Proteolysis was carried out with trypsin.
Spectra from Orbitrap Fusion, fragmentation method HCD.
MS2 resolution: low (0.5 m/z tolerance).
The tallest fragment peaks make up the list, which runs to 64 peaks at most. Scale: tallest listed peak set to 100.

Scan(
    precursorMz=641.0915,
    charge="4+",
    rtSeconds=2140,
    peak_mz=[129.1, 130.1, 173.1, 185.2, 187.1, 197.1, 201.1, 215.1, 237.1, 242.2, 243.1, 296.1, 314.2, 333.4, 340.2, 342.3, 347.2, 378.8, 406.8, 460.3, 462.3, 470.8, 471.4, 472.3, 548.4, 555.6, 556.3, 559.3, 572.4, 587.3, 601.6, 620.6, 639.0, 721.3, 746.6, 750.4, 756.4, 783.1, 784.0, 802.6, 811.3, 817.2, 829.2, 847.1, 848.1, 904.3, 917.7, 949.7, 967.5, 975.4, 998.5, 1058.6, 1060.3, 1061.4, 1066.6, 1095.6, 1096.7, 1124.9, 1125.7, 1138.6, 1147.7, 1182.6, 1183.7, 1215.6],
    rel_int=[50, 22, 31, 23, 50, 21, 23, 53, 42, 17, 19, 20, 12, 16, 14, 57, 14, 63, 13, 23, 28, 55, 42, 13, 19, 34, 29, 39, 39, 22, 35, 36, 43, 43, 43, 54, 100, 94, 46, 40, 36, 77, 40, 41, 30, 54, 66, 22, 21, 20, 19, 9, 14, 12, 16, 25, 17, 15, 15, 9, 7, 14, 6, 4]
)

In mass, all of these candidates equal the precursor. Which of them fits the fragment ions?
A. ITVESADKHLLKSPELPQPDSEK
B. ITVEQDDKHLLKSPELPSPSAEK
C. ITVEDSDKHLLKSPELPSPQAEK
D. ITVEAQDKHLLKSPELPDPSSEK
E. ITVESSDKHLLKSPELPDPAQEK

(C)
Ion matches (b and y): 9 for A, 11 for B, 20 for C, 10 for D and 11 for E.

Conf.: confident
Labelled peaks: 129.1 -> y1-H2O, 187.1 -> a2, 197.1 -> b2-H2O, 215.1 -> b2, 296.1 -> b3-H2O, 314.2 -> b3, 347.2 -> y3, 378.8 -> y7^2+, 548.4 -> y10^2+, 572.4 -> y5, 601.6 -> y16^3+, 750.4 -> y20^3+, 756.4 -> y7, 817.2 -> y22^3+, 847.1 -> b15^2+, 998.5 -> y9, 1060.3 -> y19^2+, 1095.6 -> y10, 1096.7 -> y10 iso1, 1124.9 -> y20^2+, 1138.6 -> b10, 1182.6 -> y11, 1183.7 -> y11 iso1, 1215.6 -> y22-H2O^2+